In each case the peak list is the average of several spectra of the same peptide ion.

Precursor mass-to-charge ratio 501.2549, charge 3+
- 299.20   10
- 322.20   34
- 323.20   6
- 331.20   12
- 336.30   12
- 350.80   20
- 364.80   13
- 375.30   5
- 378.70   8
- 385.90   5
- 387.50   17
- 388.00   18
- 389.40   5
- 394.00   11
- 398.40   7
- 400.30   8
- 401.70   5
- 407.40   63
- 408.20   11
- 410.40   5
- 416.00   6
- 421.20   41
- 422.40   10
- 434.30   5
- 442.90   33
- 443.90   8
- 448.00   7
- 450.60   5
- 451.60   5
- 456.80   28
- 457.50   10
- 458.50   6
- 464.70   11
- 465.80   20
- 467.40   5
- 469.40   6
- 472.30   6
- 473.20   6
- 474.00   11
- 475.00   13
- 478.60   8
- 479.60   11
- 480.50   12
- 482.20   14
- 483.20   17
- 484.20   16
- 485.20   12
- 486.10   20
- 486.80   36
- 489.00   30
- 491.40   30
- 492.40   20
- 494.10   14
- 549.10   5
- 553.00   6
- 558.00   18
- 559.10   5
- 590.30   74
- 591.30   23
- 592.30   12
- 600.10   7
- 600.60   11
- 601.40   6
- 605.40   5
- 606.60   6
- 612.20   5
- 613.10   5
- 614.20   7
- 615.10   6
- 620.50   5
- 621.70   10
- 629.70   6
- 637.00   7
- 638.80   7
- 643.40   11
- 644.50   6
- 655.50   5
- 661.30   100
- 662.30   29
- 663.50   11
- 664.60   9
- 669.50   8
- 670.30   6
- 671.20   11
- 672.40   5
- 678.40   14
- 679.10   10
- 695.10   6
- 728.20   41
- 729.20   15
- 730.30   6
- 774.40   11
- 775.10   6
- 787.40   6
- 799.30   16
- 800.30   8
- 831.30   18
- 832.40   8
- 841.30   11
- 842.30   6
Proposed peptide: IM[Oxidation]HC[Carbamidomethyl]LGLASDIQK (confident, 99%)
Calculated monoisotopic mass: 1500.7429 Da; Share of listed intensity explained: 39%; Backbone bonds with an ion: 5 of 12; Species: Rattus norvegicus; Residues the ladder does not order: I1-L5, S9-Q12
Peak identities: {"y5": 590.30, "y6": 661.30, "y6 2+": 331.20, "y7": 774.40, "y8": 831.30, "b5": 671.20, "b5 2+": 336.30, "b6": 728.20, "b6 2+": 364.80, "b7": 841.30, "b7 2+": 421.20, "b8 2+": 456.80, "b12 2+": 678.40, "b9-H2O 2+": 491.40, "y3 or y7 2+": 388.00, "b4 or b10 2+": 558.00, "y5 iso1": 591.30, "y6 iso1": 662.30, "b6 iso1": 729.20, "y8 iso1": 832.40, "b7 iso1": 842.30}

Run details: Sample from Rattus norvegicus. Fragmentation: CID. Expect fragment mass errors of up to 0.5 m/z.